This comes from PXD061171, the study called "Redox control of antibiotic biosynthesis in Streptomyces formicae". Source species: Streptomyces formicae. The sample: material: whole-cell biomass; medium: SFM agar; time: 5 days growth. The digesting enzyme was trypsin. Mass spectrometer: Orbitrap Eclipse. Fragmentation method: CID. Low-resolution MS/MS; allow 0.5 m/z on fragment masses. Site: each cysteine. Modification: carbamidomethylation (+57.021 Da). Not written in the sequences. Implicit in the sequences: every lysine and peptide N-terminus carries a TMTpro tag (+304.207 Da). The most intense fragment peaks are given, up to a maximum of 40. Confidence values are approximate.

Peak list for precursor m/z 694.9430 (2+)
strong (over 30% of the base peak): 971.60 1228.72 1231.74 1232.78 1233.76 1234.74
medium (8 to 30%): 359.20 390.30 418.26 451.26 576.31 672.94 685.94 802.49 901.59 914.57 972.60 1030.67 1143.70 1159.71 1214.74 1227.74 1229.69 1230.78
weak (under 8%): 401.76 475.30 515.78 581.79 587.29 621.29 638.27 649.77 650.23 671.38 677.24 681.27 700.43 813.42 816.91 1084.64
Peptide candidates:
1) LGTLLVELAR [near certain]
Chemical formula: C57[13C]7H114N14[15N]2O17
Theoretical neutral mass: 1387.8723 Da
Matched intensity: 37%
Cleavages seen: 9 of 9
Protein match: UPF0303 protein KY5_3006 (KY5_3006, A0A291Q9B4)
Position in protein: 37-46
Organism: Streptomyces formicae
Explained peaks: 359.20 = y3 | 390.30 = a1 | 418.26 = b1 | 475.30 = b2 | 576.31 = b3 | 587.29 = y5 | 671.38 = b4-H2O | 685.94 = prec-H2O²⁺ | 700.43 = y6 | 802.49 = b5 | 813.42 = y7 | 901.59 = b6 | 914.57 = y8 | 971.60 = y9 | 972.60 = y9+i | 1030.67 = b7 | 1143.70 = b8 | 1214.74 = b9